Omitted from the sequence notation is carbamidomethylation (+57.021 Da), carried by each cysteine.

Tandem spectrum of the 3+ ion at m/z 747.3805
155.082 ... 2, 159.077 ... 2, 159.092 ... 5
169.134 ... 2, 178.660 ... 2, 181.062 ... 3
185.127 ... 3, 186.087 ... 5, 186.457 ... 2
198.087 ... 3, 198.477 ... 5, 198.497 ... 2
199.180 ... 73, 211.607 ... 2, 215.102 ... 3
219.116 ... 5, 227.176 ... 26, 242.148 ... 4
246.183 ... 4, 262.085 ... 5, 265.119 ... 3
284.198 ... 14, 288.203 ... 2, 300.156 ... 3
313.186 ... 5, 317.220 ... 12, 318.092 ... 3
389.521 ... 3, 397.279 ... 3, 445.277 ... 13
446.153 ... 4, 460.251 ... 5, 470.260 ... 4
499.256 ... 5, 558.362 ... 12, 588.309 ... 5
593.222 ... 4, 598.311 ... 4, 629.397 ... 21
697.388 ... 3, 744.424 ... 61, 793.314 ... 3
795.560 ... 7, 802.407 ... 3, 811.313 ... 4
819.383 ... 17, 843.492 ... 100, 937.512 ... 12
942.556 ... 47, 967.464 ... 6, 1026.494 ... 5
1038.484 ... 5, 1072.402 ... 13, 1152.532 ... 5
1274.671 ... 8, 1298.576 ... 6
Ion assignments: {"y_2": 246.183, "y_3": 317.220, "y_4": 445.277, "y_5": 558.362, "y_6": 629.397, "y_7": 744.424, "y_8": 843.492, "y_9": 942.556, "y_12": 1274.671, "b_2": 227.176, "b_3": 284.198, "b_5": 470.260, "b_8": 819.383, "b_12": 1298.576, "a_2": 199.180, "int. AI": 185.127, "int. AN": 186.087, "int. VD": 215.102, "int. IQ": 242.148, "int. NM[+15.9949]": 262.085, "int. DAI": 300.156, "int. AIQ": 313.186, "int. DSD": 318.092}
Match: IIGADSDFFANM[+15.9949]VVDAIQAVK
P(correct): 0.99
Precursor mass error: +0.1 ppm
Bonds covered: 13 of 20
Neutral mass: 2239.120 Da
Order taken from the database: A4-D5, S6-F8, A10-M12, V20-K21

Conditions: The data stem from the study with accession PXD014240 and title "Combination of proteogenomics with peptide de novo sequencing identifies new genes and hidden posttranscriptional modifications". Sample origin: Sordaria macrospora. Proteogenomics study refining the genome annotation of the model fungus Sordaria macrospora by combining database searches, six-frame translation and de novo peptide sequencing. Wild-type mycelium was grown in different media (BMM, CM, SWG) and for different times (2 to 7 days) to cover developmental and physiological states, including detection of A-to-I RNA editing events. Sample conditions: strain: R19027 (wild type); genotype: wild type; genome: PRJNA391581; material: mycelium; time: 7 days; medium: BMM liquid medium; method: trypsin digestion, pH 8. The peptides result from digestion with trypsin.